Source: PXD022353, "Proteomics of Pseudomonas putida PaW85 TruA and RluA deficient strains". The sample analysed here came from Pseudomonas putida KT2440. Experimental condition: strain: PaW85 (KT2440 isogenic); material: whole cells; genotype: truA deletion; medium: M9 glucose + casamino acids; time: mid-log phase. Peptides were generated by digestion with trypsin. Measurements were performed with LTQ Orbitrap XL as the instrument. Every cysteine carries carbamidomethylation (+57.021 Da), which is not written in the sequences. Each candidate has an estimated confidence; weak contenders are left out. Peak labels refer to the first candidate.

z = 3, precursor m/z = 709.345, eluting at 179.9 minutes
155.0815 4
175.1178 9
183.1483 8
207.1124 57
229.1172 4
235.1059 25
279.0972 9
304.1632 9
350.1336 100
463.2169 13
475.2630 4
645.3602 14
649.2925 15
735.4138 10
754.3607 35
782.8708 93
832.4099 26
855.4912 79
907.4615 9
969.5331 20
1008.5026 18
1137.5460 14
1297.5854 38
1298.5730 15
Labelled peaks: 175.1178 y1, 475.2630 y4, 735.4138 y6, 907.4615 y8, 1008.5026 y9, 1137.5460 y10, 1297.5854 y11, 649.2925 y11(2+), 754.3607 y13(2+), 782.8708 y14(2+), 832.4099 y15(2+), 235.1059 b2, 350.1336 b3, 463.2169 b4, 207.1124 a2, 155.0815 int. GP, 229.1172 int. DL, 279.0972 int. YD
Best candidate: AYDLVGPICETGDFLGKDR
Confidence: secure
Calculated monoisotopic mass: 2125.0150 Da; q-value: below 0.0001; Protein: Diaminopimelate decarboxylase (lysA-II, Q88CF4); Taxon: Pseudomonas putida; Stretches of unproven order: A1-Y2, P7-I8, G12-D13, F14-L15, G16-D18